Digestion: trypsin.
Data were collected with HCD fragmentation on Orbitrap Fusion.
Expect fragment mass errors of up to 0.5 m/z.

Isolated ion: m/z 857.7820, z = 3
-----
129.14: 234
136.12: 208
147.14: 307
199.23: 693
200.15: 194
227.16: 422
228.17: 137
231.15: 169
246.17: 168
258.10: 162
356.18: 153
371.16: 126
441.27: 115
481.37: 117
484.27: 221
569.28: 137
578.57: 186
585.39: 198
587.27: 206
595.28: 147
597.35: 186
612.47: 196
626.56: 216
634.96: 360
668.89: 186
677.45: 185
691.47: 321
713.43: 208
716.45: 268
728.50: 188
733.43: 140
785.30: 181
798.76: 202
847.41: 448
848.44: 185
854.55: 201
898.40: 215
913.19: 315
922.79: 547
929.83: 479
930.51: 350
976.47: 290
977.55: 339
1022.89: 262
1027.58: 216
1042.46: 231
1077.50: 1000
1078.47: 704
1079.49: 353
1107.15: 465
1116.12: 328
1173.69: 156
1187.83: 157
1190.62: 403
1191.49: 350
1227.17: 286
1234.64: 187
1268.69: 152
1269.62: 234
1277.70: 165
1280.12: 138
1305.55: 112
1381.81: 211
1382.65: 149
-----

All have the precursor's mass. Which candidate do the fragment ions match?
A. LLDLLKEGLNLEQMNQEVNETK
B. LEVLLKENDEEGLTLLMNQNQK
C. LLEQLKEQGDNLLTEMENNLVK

C fits best.

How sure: firm
Interpreted peaks: 147.14 = y1, 246.17 = y2, 587.27 = y5, 716.45 = y6, 847.41 = y7, 976.47 = y8, 1077.50 = y9, 1190.62 = y10, 227.16 = b2, 356.18 = b3, 484.27 = b4, 597.35 = b5, 1268.69 = b11, 634.96 = b11++, 1381.81 = b12, 691.47 = b12++, 798.76 = b14++, 1107.15 = b19++, 129.14 = y1-H2O, 199.23 = a2, 848.44 = y7 M+1, 1078.47 = y9 M+1, 1191.49 = y10 M+1, 1382.65 = b12 M+1